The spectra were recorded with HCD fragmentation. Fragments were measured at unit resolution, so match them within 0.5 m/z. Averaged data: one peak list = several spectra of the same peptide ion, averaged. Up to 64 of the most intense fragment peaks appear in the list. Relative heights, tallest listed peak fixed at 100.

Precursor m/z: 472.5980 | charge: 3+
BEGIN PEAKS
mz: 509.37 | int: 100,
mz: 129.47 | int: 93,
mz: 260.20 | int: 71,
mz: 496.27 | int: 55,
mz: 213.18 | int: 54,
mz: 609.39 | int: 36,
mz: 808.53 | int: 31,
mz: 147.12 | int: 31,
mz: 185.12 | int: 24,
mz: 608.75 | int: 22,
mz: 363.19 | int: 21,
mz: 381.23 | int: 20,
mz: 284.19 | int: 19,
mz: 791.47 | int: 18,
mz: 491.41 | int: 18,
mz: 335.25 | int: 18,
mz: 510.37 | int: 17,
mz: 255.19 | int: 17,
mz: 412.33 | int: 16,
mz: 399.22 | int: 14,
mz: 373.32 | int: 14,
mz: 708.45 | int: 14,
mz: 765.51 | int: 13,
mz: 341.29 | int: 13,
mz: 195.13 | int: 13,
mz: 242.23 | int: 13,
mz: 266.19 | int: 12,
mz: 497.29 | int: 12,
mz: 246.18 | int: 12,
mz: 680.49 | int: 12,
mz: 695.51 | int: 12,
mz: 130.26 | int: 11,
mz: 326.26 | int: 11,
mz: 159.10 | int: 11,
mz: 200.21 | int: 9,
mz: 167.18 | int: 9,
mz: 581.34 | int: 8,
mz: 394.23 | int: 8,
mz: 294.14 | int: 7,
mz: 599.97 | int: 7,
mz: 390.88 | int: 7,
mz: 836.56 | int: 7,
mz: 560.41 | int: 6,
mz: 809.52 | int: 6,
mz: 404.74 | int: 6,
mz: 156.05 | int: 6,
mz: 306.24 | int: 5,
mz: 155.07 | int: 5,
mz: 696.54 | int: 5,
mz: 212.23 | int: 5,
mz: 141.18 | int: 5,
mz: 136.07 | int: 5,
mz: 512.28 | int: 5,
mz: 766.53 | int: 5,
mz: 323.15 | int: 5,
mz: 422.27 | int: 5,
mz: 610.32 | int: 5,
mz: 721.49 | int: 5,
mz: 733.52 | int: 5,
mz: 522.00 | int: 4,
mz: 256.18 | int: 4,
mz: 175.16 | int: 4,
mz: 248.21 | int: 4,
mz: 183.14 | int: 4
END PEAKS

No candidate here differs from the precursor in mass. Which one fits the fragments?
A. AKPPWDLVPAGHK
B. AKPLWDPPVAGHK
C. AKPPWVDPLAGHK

(A)
Number of matched b and y ions: 15 for A, 10 for B and 9 for C.

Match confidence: 0.99
Annotated peaks:
  147.12 y1
  284.19 y2
  341.29 y3
  412.33 y4
  509.37 y5
  255.19 y5^2
  721.49 y7
  836.56 y8
  560.41 y10^2
  200.21 b2
  695.51 b6
  808.53 b7
  404.74 b7^2
  266.19 y2-H2O
  491.41 y5-H2O
  791.47 b7-NH3
  159.10 Imm-W
  510.37 y5 13C
  696.54 b6 13C
  809.52 b7 13C